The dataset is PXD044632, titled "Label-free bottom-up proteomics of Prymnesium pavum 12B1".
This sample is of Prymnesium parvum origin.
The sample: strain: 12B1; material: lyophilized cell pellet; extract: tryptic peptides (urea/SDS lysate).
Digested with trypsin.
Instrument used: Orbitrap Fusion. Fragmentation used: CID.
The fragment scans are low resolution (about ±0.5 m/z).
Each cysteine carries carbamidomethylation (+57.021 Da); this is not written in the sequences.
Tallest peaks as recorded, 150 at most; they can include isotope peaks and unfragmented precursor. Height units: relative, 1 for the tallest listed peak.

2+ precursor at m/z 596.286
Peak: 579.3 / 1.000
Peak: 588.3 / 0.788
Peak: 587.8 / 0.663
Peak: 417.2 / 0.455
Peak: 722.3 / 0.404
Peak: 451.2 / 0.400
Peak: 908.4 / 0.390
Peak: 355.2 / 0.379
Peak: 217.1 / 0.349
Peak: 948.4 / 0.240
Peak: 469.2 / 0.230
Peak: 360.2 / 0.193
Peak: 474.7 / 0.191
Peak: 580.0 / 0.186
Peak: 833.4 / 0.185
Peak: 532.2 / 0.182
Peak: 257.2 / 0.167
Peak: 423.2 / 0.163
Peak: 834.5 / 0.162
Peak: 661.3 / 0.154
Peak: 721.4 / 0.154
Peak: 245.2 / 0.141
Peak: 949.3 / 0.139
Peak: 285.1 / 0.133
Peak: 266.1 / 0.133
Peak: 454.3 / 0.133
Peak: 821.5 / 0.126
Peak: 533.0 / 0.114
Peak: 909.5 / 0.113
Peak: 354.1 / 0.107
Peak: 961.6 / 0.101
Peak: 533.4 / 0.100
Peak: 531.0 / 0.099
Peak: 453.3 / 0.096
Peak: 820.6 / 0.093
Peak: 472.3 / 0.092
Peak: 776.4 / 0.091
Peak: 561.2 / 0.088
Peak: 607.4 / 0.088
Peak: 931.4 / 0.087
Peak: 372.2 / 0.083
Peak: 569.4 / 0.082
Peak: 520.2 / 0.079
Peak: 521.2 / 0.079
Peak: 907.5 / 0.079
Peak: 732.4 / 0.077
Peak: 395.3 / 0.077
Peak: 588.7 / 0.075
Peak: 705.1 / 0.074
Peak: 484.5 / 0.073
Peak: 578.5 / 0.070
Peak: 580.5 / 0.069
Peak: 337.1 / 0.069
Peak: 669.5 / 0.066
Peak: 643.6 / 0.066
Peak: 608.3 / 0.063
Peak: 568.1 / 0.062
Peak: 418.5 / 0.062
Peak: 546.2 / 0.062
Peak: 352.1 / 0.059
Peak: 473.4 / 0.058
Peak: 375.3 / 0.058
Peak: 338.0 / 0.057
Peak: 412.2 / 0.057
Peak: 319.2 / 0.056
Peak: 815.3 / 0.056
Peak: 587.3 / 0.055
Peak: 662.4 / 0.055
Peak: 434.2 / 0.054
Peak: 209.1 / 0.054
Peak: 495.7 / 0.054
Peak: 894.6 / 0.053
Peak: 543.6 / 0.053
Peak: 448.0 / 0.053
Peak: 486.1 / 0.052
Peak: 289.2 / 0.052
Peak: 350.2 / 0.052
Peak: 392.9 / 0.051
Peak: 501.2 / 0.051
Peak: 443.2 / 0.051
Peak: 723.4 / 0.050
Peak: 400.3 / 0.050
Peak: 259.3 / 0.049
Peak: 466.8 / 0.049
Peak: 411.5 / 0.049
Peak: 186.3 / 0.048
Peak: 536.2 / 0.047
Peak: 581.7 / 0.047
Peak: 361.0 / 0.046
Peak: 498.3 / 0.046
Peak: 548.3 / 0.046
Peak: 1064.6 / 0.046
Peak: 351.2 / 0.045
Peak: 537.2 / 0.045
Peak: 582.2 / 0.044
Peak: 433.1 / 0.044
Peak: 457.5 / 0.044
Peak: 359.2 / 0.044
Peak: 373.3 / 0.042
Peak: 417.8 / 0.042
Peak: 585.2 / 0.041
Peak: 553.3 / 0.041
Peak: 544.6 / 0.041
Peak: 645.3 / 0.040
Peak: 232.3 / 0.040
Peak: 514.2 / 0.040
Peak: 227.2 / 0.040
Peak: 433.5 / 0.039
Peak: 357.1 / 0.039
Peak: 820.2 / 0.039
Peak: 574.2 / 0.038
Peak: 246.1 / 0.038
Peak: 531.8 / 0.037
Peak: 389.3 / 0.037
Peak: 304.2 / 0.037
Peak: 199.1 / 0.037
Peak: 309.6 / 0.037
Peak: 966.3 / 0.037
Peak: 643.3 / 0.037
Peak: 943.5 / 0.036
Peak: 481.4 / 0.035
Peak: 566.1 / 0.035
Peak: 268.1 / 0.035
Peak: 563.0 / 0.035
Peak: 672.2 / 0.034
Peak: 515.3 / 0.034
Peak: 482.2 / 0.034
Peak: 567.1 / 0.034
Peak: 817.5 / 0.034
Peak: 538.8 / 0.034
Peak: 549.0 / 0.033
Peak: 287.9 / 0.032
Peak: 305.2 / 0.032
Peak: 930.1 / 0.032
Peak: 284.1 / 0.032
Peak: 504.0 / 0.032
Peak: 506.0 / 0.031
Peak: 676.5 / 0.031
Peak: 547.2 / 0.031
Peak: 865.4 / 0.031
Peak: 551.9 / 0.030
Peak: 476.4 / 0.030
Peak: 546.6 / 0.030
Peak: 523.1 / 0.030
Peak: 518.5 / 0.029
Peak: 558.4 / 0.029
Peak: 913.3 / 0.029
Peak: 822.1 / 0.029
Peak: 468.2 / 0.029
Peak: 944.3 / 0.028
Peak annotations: {"232.3": "y2", "319.2": "y3", "520.2": "y5", "607.4": "y6", "721.4": "y7", "820.6": "y8", "907.5": "y9", "285.1": "b4", "372.2": "b5", "585.2": "b7", "354.1": "b5-H2O", "453.3": "b6-H2O", "943.5": "b11-NH3", "257.2": "a4", "587.8": "precursor-H2O(2+)"}
Putative IDs:
- GGAVSVNSSNSGR: 90%
Chemical formula: C45H78N18O20
Theoretical neutral mass: 1190.5640 Da
Matched intensity: 13%
Bond coverage: 7 of 12
From protein: Uncharacterized protein (AB1Y20_008135, A0AB34IW05)
Location: 214-226
Observed mass: 1190.557 Da
Order not shown by the fragments: G1-V4, S9-N10, G12-R13